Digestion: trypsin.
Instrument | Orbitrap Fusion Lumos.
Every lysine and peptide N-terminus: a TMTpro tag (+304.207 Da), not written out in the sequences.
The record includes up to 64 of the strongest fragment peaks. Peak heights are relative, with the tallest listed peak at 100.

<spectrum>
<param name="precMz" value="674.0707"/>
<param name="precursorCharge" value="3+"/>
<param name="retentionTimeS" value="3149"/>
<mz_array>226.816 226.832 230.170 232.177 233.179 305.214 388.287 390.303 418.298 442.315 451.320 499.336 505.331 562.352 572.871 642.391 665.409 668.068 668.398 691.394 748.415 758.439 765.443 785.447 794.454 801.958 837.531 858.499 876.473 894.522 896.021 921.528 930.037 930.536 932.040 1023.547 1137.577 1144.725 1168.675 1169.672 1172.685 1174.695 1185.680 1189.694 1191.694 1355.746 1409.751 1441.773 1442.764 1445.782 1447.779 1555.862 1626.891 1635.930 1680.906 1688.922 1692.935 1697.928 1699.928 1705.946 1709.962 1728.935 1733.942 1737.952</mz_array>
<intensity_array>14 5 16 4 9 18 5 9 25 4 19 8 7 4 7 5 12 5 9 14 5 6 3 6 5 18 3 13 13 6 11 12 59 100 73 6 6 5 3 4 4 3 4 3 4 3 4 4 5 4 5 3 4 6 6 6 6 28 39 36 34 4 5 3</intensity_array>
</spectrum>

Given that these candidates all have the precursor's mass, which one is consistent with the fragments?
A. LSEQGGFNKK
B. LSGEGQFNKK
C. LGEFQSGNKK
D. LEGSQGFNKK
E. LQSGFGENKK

B fits best. For the b and y ions, the match counts are 13 for A, 17 for B, 8 for C, 13 for D and 8 for E.

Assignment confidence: 0.99
Assignments:
cleaved tag: 305.214
a1: 390.303
b1: 418.298
y2(2+): 442.315
y1: 451.320
y3(2+): 499.336
b2: 505.331
b3: 562.352
y4(2+): 572.871
y6(2+): 665.409
precursor-H2O(3+): 668.068
precursor-NH3(3+): 668.398
b4: 691.394
b5: 748.415
y8(2+): 758.439
b9(2+): 785.447
y9(2+): 801.958
b6: 876.473
b7: 1023.547
b8: 1137.577
y4: 1144.725